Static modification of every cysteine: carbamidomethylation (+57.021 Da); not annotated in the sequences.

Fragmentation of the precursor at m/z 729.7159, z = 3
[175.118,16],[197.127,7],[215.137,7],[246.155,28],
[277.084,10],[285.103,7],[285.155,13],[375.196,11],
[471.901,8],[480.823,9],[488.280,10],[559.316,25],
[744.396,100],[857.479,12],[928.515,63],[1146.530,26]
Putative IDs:
- INGITEEIM[Oxidation]EIALGQALEAR (confidence 0.99)
Calculated monoisotopic mass: 2186.1253 Da; Error: +0.3 ppm; Bond coverage: 10 of 19; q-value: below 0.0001; Source protein: Polyribonucleotide nucleotidyltransferase (pnp, Q9HV59); Location: 512-531; Species: Pseudomonas aeruginosa; Neutral mass: 2186.126 Da; Order not fixed by the main ion series: I1-G3, I4-E10, G14-Q15
Marked peaks: 175.118 -> y1, 197.127 -> int IT-H2O, 215.137 -> int IT, 246.155 -> y2, 277.084 -> int M[Oxidation]E, 285.155 -> b3, 375.196 -> y3, 488.280 -> y4, 559.316 -> y5, 744.396 -> y7, 857.479 -> y8, 928.515 -> y9, 1146.530 -> b10

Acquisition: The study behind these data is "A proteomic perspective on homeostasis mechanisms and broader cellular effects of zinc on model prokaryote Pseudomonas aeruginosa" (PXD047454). The sample was taken from Pseudomonas aeruginosa PAO1. The sample: material: cells; medium: M9 minimal medium; time: 16 h (mid-log phase). Enzyme: trypsin. Mass spectrometer: Q Exactive.